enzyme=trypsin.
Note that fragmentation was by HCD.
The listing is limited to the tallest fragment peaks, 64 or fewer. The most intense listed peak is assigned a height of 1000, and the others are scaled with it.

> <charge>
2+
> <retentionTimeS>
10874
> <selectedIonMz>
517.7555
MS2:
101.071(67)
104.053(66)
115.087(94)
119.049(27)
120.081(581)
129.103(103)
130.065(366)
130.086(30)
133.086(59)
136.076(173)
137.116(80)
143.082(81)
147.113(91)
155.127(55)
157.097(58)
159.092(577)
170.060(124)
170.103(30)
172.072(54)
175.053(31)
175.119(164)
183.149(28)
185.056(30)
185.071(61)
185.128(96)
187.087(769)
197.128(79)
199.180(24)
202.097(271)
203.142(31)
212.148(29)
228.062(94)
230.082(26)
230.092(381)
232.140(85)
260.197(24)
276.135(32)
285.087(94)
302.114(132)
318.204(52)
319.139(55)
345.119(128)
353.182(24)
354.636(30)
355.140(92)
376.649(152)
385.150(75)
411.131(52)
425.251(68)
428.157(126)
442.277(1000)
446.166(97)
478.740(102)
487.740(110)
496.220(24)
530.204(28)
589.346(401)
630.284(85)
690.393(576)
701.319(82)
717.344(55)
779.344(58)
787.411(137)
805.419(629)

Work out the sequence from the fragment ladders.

Precursor: m/z 517.7555; charge: 2+; neutral mass: 1033.496 Da.

y ladder (C-terminus first), start = water + proton (19.018):
y1 175.119: +156.101 = R
y2 232.140: +57.021 = G
y4 442.277: +210.137 = possibly L/I + P (order not shown)
y5 589.346: +147.069 = F
y6 690.393: +101.047 = T
y7 805.419: +115.026 = D
Step from the final y ion to the whole peptide (MH+): 229.08 = possibly D + N (order not shown)

Start at 1.007 (a proton) and follow the b series from the N-terminus:
b(n) 230.092: +229.085 = possibly D + N (order not shown)
b(n) 345.119: +115.027 = D
b(n) 446.166: +101.047 = T

Partial sequence: (229.085 Da)DTF(210.137 Da)GR.

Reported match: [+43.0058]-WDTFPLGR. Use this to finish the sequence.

[+43.0058]-W accounts for the 229.085 gap (calc. 229.085).
PL accounts for the 210.137 gap (calc. 210.137).
Its calculated mass is 1033.498 Da, and the precursor gives 1033.496.

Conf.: 99%
Ion assignments: {"175.12": "y(1)", "232.14": "y(2)", "442.28": "y(4)", "589.35": "y(5)", "690.39": "y(6)", "805.42": "y(7)", "230.09": "b(1)", "345.12": "b(2)", "446.17": "b(3)", "425.25": "y(4)-NH3", "787.41": "y(7)-H2O", "428.16": "b(3)-H2O", "202.10": "a(1)", "120.08": "immonium F", "159.09": "immonium W"}